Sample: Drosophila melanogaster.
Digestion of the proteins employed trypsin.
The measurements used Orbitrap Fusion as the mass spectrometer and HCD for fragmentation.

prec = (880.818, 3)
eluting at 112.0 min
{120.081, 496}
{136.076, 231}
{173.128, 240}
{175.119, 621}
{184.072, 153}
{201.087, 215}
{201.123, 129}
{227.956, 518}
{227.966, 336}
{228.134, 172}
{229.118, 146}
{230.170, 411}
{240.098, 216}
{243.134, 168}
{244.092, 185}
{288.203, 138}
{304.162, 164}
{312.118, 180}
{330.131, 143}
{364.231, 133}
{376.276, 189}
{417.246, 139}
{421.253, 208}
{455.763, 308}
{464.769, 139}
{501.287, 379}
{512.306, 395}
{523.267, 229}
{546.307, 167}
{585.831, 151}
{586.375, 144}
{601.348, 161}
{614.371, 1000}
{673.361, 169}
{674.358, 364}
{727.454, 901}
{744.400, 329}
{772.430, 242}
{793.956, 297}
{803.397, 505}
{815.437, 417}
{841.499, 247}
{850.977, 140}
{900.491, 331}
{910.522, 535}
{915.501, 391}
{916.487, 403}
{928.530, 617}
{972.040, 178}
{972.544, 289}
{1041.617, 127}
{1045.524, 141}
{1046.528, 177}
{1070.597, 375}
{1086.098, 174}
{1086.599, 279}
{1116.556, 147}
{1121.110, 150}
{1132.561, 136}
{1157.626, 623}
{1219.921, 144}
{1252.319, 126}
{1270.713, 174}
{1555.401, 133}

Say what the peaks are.
175.119 (y1 +R), 304.162 (y2 +E), 772.430 (y6), 900.491 (y7 +Q), 1070.597 (y9 +GI), 1157.626 (y10 +S), 1270.713 (y11 +I), 501.287 (b3 +(tmt)-AEA), 614.371 (b4 +L), 727.454 (b5 +I), 841.499 (b6 +N), 928.530 (b7 +S), 1041.617 (b8 +I), 910.522 (b7-H2O), 586.375 (a4), 312.118 (internal EAE-H2O), 330.131 (internal EAE), 230.170 (cleaved tag)

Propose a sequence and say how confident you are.
(tmt)-AEALINSIEAEISGIQQQLVER [0.99]

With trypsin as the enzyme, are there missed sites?
No missed cleavages.

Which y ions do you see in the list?
y1, y2, y6, y7, y9, y10 and y11.

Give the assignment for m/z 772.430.
m/z 772.430, ion y6, the last 6 residues (QQLVER), charge 1+.

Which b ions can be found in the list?
b3, b4, b5, b6, b7 and b8.